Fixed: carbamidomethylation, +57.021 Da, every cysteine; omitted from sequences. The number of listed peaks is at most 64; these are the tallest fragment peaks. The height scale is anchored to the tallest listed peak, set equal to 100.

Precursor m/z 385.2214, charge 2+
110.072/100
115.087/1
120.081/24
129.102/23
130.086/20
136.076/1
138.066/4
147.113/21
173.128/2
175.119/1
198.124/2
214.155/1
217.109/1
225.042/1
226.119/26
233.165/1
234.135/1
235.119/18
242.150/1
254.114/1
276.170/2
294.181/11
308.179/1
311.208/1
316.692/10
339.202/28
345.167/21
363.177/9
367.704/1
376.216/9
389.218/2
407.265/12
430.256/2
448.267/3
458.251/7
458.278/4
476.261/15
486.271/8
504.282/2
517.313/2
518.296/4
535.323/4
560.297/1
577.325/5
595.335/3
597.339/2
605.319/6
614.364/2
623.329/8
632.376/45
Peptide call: HIAPGFK
Certainty: 60%
Labelled peaks: 147.113 [y1+], 294.181 [y2+], 632.376 [y6+], 316.692 [y6++], 476.261 [b5+], 623.329 [b6+], 129.102 [y1-H2O+], 130.086 [y1-NH3+], 276.170 [y2-H2O+], 308.179 [y6-NH3++], 458.251 [b5-H2O+], 605.319 [b6-H2O+], 448.267 [a5+], 595.335 [a6+], 376.216 [p-H2O++], 226.119 [internal-APG], 339.202 [internal-IAPG], 110.072 [immonium H], 120.081 [immonium F]

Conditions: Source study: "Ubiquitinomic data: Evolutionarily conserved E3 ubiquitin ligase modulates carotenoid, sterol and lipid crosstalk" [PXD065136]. The sample material stems from Phaffia rhodozyma. Recorded for this sample: strain: CBS 6938; genotype: wild type; material: cells; time: 12 h culture; extract: K-ε-GG ubiquitin remnant peptide enrichment. Enzymatic digestion was performed using trypsin. Which instrument and fragmentation? Q Exactive HF-X and HCD.